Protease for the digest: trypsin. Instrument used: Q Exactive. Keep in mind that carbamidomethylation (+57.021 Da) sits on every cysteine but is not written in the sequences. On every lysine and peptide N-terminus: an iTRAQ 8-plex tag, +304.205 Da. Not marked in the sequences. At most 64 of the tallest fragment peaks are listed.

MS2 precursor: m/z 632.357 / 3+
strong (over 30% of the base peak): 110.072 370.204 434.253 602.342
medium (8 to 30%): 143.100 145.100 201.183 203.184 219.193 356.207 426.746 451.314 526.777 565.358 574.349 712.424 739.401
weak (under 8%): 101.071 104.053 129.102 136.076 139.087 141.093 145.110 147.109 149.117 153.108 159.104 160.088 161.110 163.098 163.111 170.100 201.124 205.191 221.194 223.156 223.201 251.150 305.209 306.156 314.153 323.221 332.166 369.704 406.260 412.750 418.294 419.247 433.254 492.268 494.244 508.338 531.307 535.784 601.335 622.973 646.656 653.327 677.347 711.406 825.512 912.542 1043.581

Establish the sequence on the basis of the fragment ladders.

The precursor at m/z 632.357 with charge 3+ has a neutral mass of 1894.049 Da.

Starting from water plus a proton (19.018), the y series reads from the C-terminus:
y1 451.314: +432.296 = K(+304.21)
y2 508.338: +57.024 = G
y3 565.358: +57.020 = G
y4 712.424: +147.066 = F
y5 825.512: +113.088 = L/I
y6 912.542: +87.030 = S
y7 1043.581: +131.039 = M
Mass difference, last y ion to MH+: 851.48 = an open gap

b series read N-terminus first; origin at a proton (1.007):
b1 434.253: +433.246 = E with the terminal +304.21
b2 531.307: +97.054 = P
b3 602.342: +71.035 = A
b4 739.401: +137.059 = H

Between the cleavages of b 739.401 and y 1043.581, by the precursor mass: 113.08 = L/I

The peptide in the match is EPAHLMSLFGGK, at 1894.060 Da by calculation. The ladders do not distinguish L from I.

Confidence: 0.99
Peak labels: 451.314 -> y(1) +K, 508.338 -> y(2) +G, 565.358 -> y(3) +G, 712.424 -> y(4) +F, 825.512 -> y(5) +L, 912.542 -> y(6) +S, 1043.581 -> y(7) +M, 434.253 -> b(1) +E, 531.307 -> b(2) +P, 602.342 -> b(3) +A, 739.401 -> b(4) +H, 370.204 -> b(4)++, 426.746 -> b(5)++ +L, 492.268 -> b(6)++ +M, 535.784 -> b(7)++ +S, 526.777 -> b(7)-H2O++, 406.260 -> a(1), 574.349 -> a(3), 711.406 -> a(4), 201.124 -> SL internal, 223.156 -> HL-CO internal, 251.150 -> HL internal, 306.156 -> PAH internal, 104.053 -> imm. M, 110.072 -> imm. H, 305.209 -> tag ion